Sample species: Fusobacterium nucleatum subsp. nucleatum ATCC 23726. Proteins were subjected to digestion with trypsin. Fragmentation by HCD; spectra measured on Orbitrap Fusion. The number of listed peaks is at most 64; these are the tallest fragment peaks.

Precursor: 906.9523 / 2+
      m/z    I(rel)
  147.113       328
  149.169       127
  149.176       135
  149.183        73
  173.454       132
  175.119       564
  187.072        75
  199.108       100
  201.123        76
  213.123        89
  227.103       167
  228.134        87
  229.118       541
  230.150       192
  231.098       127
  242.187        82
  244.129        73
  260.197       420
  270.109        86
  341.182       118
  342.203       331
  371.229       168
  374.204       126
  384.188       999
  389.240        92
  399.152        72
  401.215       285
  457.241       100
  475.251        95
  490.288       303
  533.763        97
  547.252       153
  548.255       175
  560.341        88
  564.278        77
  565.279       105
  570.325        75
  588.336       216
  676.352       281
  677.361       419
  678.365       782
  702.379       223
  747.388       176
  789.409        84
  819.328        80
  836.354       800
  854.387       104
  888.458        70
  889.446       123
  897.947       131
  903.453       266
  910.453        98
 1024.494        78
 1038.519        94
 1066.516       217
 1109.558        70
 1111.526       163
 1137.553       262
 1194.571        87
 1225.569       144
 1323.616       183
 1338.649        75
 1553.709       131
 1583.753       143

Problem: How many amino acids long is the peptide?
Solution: A total of 17 residues.

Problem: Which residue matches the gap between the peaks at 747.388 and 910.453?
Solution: Peak-to-peak difference 163.065; matches tyrosine (Y), residue mass 163.063.

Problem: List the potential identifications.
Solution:
#1 SKGSTLNTNYAGETELK, probability 98%

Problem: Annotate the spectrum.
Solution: 260.197 y2, 147.113 y1, 490.288 y4, 676.352 y6, 903.453 b9, 1137.553 b11, 1066.516 b10, 1323.616 b13, 747.388 y7, 371.229 y3-H2O, 897.947 parent-H2O++, 1553.709 b15, 374.204 int KGST, 199.108 b2-NH3, 910.453 y8, 533.763 b10++, 1038.519 a10, 389.240 y3, 1194.571 b12, 789.409 b8, 242.187 y2-H2O, 1024.494 y9, 1109.558 a11

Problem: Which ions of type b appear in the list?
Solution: b8, b9, b10, b11, b12, b13 and b15.